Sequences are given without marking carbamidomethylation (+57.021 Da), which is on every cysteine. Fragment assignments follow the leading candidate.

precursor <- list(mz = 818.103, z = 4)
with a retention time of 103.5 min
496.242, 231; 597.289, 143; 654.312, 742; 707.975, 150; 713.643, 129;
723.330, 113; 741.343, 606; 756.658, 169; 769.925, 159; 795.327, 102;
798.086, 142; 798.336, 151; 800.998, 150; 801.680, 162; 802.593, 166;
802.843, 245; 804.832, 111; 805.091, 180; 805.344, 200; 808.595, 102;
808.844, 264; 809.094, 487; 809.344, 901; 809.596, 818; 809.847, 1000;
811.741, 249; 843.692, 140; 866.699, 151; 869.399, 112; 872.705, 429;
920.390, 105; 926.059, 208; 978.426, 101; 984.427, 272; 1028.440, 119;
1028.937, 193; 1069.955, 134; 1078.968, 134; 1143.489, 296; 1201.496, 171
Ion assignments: y4 (496.242), y5 (597.289), y6 (654.312), y7 (741.343), y8 (869.399), y9 (984.427), b15++ (920.390), b17++ (1028.440), b18++ (1078.968), b19++ (1143.489), b20+++ (800.998), b21+++ (843.692), b22+++ (872.705), y7-H2O (723.330), b18-H2O++ (1069.955), b17++ M+1 (1028.937)
Suggested sequence: MT(+27.99)VAHMWFDNQIHEADTTEDQSGTSFDK (20%) / MTVAHMWFDNQIHEADT(+27.99)TEDQSGTSFDK (10%)
The site of the modification is ambiguous.

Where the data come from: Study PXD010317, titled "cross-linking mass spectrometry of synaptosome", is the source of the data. Species of origin: Mus musculus. Conditions of this sample: run type: fraction series; strain: C57BL/6; material: cerebellum; extract: synaptosome fraction; treatment: DSSO cross-linking; fraction: SCX fraction 17. Peptides were produced with trypsin as the protease. The peptide ions were fragmented by CID; the mass spectrometer was LTQ Orbitrap Elite.